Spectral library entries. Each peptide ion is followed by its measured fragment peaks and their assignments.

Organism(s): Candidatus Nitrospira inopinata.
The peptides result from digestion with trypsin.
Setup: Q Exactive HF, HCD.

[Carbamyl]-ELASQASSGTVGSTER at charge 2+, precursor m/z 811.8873
127.09	10	?
145.06	11	a1
173.06	54	b1
175.12	30	y1
178.05	13	?
185.09	17	?
210.03	16	?
216.10	15	SQ internal
226.12	19	?
284.01	10	?
286.14	100	b2
287.13	13	y2-NH3
318.15	10	?
347.16	61	?
357.18	58	b3
426.20	12	b4-H2O
444.21	13	b4
492.24	10	y4
549.26	45	y5
572.27	12	b5
643.31	23	b6
648.33	16	y6
725.45	9	?
749.38	10	y7
759.40	20	?
766.35	12	?
794.44	15	?
806.40	34	y8
865.42	11	?
873.44	15	?
893.43	39	y9
936.45	14	?
980.47	89	y10
1033.49	11	y11-H2O
1050.50	21	?
1051.50	86	y11
1179.56	20	y12
1266.60	46	y13
1307.66	9	?
1337.63	11	y14
Reliability: probable, 90%